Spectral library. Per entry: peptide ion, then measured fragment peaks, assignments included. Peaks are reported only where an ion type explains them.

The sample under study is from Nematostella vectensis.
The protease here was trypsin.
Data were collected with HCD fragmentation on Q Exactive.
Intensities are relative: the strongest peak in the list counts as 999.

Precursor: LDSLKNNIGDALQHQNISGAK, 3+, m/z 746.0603
201.123 209 a2
229.095 309 internal NN
229.118 737 b2
275.171 183 y3
298.139 361 b3-H2O
316.149 584 b3
362.204 557 y4
427.727 448 y8++
475.285 149 y5
483.244 376 y9-NH3++
583.816 371 y11++
669.846 209 y13++
670.024 412 y19+++
700.361 175 y7-NH3
708.364 615 y20+++
717.396 597 y7
740.384 530 prec-NH3+++
751.390 167 b14-H2O++
783.409 147 y15++
785.413 148 b7
840.423 686 y16++
854.450 999 y8
904.471 404 y17++
964.483 144 y9-H2O
965.488 189 y9-NH3
982.504 371 y9
1070.539 183 b10
Certainty: confident

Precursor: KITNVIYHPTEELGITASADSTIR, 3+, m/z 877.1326
242.186 87 b2
301.129 103 internal YH
315.166 89 internal TNV
414.213 73 internal IYH
457.193 135 internal PTEE
476.283 354 y4
556.347 70 b5
570.273 73 internal PTEEL
591.308 105 y5
713.374 448 b12++
749.378 497 y7
769.915 172 b13++
798.424 355 b14++
820.417 467 y8
832.492 126 b7
854.966 130 b15++
871.461 152 prec-NH3+++
896.477 71 b16-H2O++
921.460 999 y9
969.551 381 b8
1034.547 185 y10
1037.530 70 y19++
1091.568 714 y11
1194.597 175 y22++
1195.106 305 y22++ M+1
1204.657 179 y12
1251.156 86 y23++
1333.696 85 y13
1462.736 70 y14
1660.839 250 y16
Certainty: confident

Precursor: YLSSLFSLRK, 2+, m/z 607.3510
84.081 150 K-NH3 immonium
86.097 920 L/I immonium
120.081 121 F immonium
129.102 145 y1-H2O
130.087 51 y1-NH3
136.076 999 Y immonium
147.113 93 y1
173.129 121 internal LS-CO
201.123 74 internal LS
235.107 35 internal FS
249.160 889 a2
277.155 296 b2
433.206 40 b4-H2O
469.277 165 y8++
503.331 102 y4
525.820 60 y9++
650.399 227 y5
763.483 83 y6
850.513 120 y7
920.526 36 y8-NH3
937.546 544 y8
1050.622 37 y9
Certainty: confident

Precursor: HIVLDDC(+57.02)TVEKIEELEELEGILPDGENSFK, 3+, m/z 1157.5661
243.134 63 internal IE
251.150 320 b2
332.207 121 b3-H2O
350.217 119 b3
372.177 45 internal IEE
463.302 64 b4
495.256 76 y4
501.216 47 internal EELE
578.329 78 b5
681.321 209 y6
693.357 75 b6
712.360 48 b12++
776.889 53 b13++
796.348 50 y7
832.399 25 b14-H2O++
841.410 55 b14++
875.382 45 y8-H2O
876.382 47 y8-NH3
893.399 999 y8
897.948 49 b15++
954.440 64 b8
962.466 101 b16++
989.469 23 y9-NH3
1006.483 489 y9
1026.996 136 b17++
1035.493 23 b9-H2O
1053.495 174 b9
1074.537 25 b18-H2O++
1083.536 113 b18++
1119.568 70 y10
1148.051 98 b19++
1176.583 526 y11
1182.543 162 b10
1233.109 92 b21++
1288.620 25 y12-NH3
1289.639 55 b22++
1290.145 119 b22++ M+1
1305.629 198 y12
1310.654 75 b11
1418.719 108 y13
1423.736 47 b12
1547.781 70 y14
1552.769 24 b13
1610.780 78 y28++
1676.810 72 y15
Certainty: confident